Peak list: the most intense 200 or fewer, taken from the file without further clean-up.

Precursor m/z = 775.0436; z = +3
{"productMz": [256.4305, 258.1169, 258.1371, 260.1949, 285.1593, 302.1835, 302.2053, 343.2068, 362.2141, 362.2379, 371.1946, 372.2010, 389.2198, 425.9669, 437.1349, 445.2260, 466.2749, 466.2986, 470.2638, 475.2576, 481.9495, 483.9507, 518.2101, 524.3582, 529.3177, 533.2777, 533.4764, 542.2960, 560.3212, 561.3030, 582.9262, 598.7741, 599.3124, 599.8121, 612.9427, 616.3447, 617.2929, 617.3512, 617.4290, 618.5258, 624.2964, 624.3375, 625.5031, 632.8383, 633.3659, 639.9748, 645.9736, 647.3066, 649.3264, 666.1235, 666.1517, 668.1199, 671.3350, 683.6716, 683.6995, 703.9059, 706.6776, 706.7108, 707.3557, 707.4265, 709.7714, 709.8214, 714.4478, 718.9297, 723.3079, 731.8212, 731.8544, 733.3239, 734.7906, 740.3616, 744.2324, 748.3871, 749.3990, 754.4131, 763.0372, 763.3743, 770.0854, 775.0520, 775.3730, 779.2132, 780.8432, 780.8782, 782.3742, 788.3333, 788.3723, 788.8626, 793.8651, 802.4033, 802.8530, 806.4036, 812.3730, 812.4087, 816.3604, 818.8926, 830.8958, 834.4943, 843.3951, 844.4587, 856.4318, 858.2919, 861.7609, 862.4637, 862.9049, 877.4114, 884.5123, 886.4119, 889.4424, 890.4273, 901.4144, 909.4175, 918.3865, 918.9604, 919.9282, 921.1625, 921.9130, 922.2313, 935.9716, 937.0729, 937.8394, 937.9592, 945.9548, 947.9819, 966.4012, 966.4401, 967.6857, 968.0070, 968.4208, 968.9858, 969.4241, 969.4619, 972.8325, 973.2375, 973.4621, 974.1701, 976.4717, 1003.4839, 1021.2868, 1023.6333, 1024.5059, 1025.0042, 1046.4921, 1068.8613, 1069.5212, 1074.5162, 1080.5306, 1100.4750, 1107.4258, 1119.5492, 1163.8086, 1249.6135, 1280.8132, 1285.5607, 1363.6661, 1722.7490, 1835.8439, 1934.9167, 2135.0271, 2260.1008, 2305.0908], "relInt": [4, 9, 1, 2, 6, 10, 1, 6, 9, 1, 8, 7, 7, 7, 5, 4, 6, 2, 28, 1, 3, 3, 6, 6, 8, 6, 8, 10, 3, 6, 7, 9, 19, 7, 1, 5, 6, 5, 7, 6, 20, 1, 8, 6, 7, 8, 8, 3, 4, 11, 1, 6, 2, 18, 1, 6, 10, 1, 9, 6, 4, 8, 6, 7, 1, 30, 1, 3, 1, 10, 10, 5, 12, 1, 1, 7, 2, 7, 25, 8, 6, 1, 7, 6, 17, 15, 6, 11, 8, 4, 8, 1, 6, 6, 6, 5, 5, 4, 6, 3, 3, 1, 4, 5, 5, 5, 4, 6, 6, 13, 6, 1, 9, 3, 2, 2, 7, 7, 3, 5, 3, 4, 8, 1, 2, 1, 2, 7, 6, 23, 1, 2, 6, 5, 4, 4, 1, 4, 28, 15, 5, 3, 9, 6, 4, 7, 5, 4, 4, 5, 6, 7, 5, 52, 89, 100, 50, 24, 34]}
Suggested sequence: STSIVIM[+15.9949]LTDGDANSGESRPEK
Confidence in the match: 99%
PTMs: oxidation on M7
Monoisotopic mass: 2322.1009 Da
Mass error: +3.5 ppm
Share of listed intensity explained: 39%
Backbone bonds with an ion: 13 of 21
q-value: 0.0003
Identified fragments:
1934.9167	y18+
1835.8439	y17+
1722.7490	y16+
2135.0271	y20+
731.8212	y14++
470.2638	b5-H2O+
1024.5059	y19++
599.3124	y5-NH3+
788.3723	y15++
1025.0042	y19++ isotope
909.4175	y17-H2O++
802.4033	y7+
371.1946	b4-H2O+
529.3177	y4+
1074.5162	y10+
748.3871	b7+
1249.6135	b12+
616.3447	y5+
1003.4839	y9+
445.2260	y8++
889.4424	y8+
723.3079	y14-NH3++
475.2576	internal IM[+15.9949]LT

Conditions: Enzymatic digestion was performed using trypsin.